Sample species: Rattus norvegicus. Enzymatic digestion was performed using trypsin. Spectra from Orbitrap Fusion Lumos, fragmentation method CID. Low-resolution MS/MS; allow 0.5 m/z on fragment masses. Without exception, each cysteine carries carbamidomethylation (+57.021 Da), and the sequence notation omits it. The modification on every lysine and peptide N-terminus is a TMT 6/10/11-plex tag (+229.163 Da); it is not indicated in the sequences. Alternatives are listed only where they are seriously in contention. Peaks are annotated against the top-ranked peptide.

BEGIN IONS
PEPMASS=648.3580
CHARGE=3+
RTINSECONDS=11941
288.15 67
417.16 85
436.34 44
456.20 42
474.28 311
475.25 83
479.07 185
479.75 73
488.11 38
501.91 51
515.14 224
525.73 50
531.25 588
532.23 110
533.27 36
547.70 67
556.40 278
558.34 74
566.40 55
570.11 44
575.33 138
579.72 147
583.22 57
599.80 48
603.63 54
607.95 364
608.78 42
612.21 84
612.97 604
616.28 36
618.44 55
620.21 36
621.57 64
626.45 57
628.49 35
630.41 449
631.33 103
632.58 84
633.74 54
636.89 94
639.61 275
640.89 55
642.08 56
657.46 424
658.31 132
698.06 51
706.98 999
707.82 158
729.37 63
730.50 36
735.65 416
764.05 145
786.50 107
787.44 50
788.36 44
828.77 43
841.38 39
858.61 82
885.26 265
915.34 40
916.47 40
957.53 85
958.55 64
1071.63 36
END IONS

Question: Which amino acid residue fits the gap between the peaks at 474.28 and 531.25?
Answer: The separation is 56.97, consistent with glycine (G) at residue mass 57.02.

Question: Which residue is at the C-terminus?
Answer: Arginine (R).

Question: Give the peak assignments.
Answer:
y2 288.15
y3 417.16
y4 474.28
y5 531.25
y6 630.41
y7 729.37
y8 786.50
y9 915.34
b6 858.61
b7 957.53
b8^2+ 515.14
b9^2+ 579.72
b10^2+ 607.95
b11^2+ 657.46
b12^2+ 706.98
b13^2+ 735.65
b14^2+ 764.05
b16^2+ 885.26
y4-18 456.20
y6-18 612.21
y4 isotope 475.25
y5 isotope 532.23
y6 isotope 631.33
y7 isotope 730.50
b7 isotope 958.55

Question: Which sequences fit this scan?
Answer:
- LSVEEAVAEGVVGGEIR	0.99